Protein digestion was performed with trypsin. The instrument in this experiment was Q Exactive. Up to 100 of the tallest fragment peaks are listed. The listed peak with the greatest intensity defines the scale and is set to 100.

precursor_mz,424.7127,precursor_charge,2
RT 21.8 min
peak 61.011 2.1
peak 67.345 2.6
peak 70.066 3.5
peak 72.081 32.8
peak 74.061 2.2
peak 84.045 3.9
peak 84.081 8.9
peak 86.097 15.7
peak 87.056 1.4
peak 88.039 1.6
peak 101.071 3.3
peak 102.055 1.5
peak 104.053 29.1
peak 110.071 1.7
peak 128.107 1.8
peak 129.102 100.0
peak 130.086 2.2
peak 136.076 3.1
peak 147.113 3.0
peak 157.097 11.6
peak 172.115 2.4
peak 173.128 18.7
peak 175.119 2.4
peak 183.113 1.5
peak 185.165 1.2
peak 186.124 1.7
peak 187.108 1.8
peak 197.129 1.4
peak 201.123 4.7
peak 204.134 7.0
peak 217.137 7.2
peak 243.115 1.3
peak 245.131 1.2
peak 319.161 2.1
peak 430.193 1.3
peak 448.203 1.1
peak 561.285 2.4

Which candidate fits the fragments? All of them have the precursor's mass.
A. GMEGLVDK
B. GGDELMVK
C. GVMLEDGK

Chosen: C (GVMLEDGK). Count the b and y ions that match: 1 for A, 1 for B and 6 for C.

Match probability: 0.99
Interpreted peaks: 147.113: y1 | 204.134: y2 | 319.161: y3 | 448.203: y4 | 561.285: y5 | 157.097: b2 | 130.086: y1-NH3 | 186.124: y2-H2O | 187.108: y2-NH3 | 430.193: y4-H2O | 129.102: a2 | 217.137: int ML-CO | 245.131: int ML | 72.081: V immonium | 84.045: E-H2O immonium | 84.081: K-NH3 immonium | 86.097: L/I immonium | 88.039: D immonium | 102.055: E immonium | 104.053: M immonium